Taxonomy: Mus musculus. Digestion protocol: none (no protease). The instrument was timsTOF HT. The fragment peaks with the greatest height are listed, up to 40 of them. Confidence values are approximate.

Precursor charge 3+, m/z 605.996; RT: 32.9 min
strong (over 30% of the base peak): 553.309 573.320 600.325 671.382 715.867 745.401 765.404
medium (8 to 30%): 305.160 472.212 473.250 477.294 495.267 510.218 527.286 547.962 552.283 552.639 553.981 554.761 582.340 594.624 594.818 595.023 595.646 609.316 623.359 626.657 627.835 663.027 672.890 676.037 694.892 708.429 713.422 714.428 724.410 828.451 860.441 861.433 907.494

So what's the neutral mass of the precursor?
It is 1814.966 Da, since (m/z − 1.00728) × 3 gives that value.

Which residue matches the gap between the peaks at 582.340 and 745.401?
The gap is 163.061, which matches tyrosine (Y), residue mass 163.063.

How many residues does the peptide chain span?
Its length is 15 residues.

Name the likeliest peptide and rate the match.
GTKVVLDDKDYFLFR
Assignment confidence: confident, 99%

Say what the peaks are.
305.160: y2-NH3 | 527.286: b10-H2O²⁺ | 552.283: y8²⁺ | 553.309: y13³⁺ | 582.340: y4 | 600.325: precursor-NH3³⁺ | 609.316: b11-NH3²⁺ | 713.422: b7 | 715.867: y11²⁺ | 745.401: y5 | 765.404: y12²⁺ | 828.451: b8 | 860.441: y6